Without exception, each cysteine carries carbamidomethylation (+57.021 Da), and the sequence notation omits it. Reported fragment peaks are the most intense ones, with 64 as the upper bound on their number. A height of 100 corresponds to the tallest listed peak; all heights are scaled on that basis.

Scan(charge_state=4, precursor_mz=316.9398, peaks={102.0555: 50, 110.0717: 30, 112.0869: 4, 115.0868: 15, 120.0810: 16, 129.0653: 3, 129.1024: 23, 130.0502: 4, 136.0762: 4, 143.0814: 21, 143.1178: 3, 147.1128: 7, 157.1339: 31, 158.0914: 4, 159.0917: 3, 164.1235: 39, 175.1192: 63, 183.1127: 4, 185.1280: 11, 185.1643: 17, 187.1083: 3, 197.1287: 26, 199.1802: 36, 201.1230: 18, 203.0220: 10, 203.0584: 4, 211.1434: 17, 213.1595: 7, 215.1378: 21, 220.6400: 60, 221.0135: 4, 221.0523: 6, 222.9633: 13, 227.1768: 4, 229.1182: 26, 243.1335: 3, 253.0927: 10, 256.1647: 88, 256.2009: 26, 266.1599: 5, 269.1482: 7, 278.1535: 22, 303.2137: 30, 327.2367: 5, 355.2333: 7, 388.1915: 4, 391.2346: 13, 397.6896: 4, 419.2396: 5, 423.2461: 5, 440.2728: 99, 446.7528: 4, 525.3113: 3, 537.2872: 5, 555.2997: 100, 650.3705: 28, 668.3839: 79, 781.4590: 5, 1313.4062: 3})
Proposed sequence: AAIVEIIDHKR, 0.99
Modifications: none | Formula: C56H97N17O16 | Precursor mass error: +0.1 ppm | Backbone bonds with an ion: 9 of 10 | From protein: Large ribosomal subunit protein eL14 domain-containing protein (BJF96_g8771, A0A2J8E1S0) | Termini: one end was not made by the enzyme | Residues whose order the peaks leave open: none
Fragment annotation:
* 555.2997 = y4
* 440.2728 = y3
* 256.1647 = b3
* 668.3839 = y5
* 175.1192 = y1
* 220.6400 = y3^2+
* 102.0555 = immonium E
* 199.1802 = internal II-CO
* 157.1339 = internal AI-CO
* 303.2137 = y2
* 110.0717 = immonium H
* 650.3705 = y5-H2O
* 229.1182 = internal VE
* 278.1535 = y4^2+
* 143.0814 = b2
* 215.1378 = internal EI-CO
* 201.1230 = internal VE-CO
* 185.1643 = internal IV-CO
* 115.0868 = a2
* 391.2346 = y6^2+
* 185.1280 = internal AI
* 253.0927 = internal DH
* 213.1595 = internal IV
* 269.1482 = y4-H2O^2+
* 355.2333 = b4
* 266.1599 = internal HK
* 537.2872 = y4-H2O
* 423.2461 = y3-NH3
* 327.2367 = a4
* 112.0869 = immonium R-NH3
* 158.0914 = y1-NH3
* 446.7528 = y7-H2O^2+
* 227.1768 = internal II
* 243.1335 = internal EI

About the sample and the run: The biological source of the sample is Verticillium dahliae JR2. Sample details: strain: JR2; material: mycelium; medium: simulated xylem medium; time: 2 days; extract: GFP pull-down eluate. The sample was digested using trypsin. Data were collected on Q Exactive HF. The peak lists were processed by MaxQuant, which moves fragments of known charge to their 1+ m/z.